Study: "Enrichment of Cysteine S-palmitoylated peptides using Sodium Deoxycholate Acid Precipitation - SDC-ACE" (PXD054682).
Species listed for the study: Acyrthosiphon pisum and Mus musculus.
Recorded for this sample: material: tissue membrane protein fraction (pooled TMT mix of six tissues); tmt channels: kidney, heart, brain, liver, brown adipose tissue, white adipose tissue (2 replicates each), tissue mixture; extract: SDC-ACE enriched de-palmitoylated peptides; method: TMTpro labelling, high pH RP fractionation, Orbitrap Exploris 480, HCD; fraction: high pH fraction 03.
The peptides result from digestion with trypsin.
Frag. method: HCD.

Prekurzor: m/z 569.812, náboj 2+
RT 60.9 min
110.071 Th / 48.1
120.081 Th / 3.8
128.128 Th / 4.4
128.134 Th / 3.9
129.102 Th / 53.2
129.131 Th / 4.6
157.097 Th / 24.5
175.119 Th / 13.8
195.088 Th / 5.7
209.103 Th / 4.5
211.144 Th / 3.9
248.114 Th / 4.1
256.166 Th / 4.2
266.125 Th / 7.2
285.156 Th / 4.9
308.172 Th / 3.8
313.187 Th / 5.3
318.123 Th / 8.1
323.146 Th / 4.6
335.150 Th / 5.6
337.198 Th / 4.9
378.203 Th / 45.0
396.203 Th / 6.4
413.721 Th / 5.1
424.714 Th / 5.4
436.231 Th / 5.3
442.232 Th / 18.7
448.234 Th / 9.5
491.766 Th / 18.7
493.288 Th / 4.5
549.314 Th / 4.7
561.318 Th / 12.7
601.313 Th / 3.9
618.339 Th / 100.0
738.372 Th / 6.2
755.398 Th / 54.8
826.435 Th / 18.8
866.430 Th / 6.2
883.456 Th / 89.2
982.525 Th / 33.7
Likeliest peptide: GVVGAHGLLC(+57.02)R
Confidence in the match: 99%
Molecular formula: C48H83N17O13S
Monoisotopic mass: 1137.6077 Da
Intensity explained: 91%
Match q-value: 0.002
Source protein: Glyoxylate reductase/hydroxypyruvate reductase (Grhpr, Q91Z53)
Species: Mus musculus
Termini: one end was not made by the enzyme
Residues whose order the peaks leave open: G1-V2
Explained peaks: 175.119 y_1, 335.150 y_2, 448.234 y_3, 561.318 y_4, 618.339 y_5, 755.398 y_6, 378.203 y_6++, 826.435 y_7, 413.721 y_7++, 883.456 y_8, 442.232 y_8++, 982.525 y_9, 491.766 y_9++, 157.097 b_2, 256.166 b_3, 313.187 b_4, 318.123 y_2-NH3, 601.313 y_5-NH3, 738.372 y_6-NH3, 866.430 y_8-NH3, 129.102 a_2, 195.088 int(HG), 209.103 int(AH), 266.125 int(GAH), 308.172 int(HGL), 323.146 int(GAHG), 110.071 immonium H